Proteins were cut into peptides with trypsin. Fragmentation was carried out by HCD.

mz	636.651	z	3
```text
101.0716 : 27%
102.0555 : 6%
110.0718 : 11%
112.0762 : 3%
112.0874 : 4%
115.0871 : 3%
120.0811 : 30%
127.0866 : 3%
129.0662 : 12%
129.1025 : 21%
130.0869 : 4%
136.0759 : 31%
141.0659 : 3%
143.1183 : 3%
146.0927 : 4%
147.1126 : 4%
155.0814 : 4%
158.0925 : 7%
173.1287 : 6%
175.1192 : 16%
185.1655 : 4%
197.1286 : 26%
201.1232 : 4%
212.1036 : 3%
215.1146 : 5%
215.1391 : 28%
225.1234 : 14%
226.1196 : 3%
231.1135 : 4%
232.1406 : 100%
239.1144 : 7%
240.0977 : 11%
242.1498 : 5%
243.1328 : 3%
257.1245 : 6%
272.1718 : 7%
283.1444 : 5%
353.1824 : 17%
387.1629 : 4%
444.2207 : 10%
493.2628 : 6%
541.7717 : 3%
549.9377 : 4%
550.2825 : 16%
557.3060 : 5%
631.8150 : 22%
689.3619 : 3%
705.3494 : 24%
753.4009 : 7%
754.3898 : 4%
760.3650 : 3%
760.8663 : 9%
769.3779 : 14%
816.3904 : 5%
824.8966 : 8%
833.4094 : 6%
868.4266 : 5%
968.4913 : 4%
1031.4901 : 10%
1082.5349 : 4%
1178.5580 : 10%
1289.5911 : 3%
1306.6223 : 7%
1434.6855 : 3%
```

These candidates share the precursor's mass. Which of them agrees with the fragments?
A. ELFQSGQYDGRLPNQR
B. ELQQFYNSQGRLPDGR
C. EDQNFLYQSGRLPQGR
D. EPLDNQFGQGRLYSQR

The answer is B. Ion matches (b and y): 3 for A, 11 for B, 2 for C and 1 for D.

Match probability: 99%
Fragment matches: 101.0716 -> immonium Q, 102.0555 -> a1, 112.0874 -> immonium R-NH3, 120.0811 -> immonium F, 136.0759 -> immonium Y, 158.0925 -> y1-NH3, 175.1192 -> y1, 215.1146 -> y2-NH3, 215.1391 -> a2, 225.1234 -> b2-H2O, 232.1406 -> y2, 242.1498 -> internal LQ, 243.1328 -> b2, 257.1245 -> internal QQ, 353.1824 -> b3-H2O, 387.1629 -> internal NSQG, 444.2207 -> y4, 493.2628 -> y9++, 541.7717 -> y10-NH3++, 550.2825 -> y10++, 557.3060 -> y5, 631.8150 -> y11++, 705.3494 -> y12++, 753.4009 -> y7-NH3, 760.8663 -> y13-NH3++, 769.3779 -> y13++, 824.8966 -> y14-NH3++, 833.4094 -> y14++, 968.4913 -> y9-NH3, 1082.5349 -> y10-NH3